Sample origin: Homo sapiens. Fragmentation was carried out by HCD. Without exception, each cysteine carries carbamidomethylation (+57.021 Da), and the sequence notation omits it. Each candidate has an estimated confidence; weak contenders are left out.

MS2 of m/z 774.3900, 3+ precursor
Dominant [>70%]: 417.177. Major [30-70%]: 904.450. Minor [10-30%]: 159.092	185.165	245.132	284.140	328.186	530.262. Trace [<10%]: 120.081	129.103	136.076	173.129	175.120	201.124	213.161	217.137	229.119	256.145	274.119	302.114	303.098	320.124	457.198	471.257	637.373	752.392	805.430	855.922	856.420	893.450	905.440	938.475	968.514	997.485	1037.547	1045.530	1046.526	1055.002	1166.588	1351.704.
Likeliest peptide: VIDWPTEEGKEVWDYVTVR 99%
Precursor error: +4.6 ppm; Bonds covered: 11 of 18; From protein: Retinoid-inducible serine carboxypeptidase (SCPEP1, Q9HB40); Residues whose order the peaks leave open: V1-I2, T6-E8, G9-K10, Y15-V18
Peak annotations:
imm(Y)	136.08
imm(W)	159.09
y(1)	175.12
a(2)	185.17
b(2)	213.16
b(3)	328.19
y(5)	637.37
y(6)	752.39
y(14)^2	855.92
y(14)^2 13C	856.42
y(15)^2	904.45
y(7)	938.48
y(16)^2	997.49
y(8)	1037.55
y(17)^2	1055.00
y(9)	1166.59
y(11)	1351.70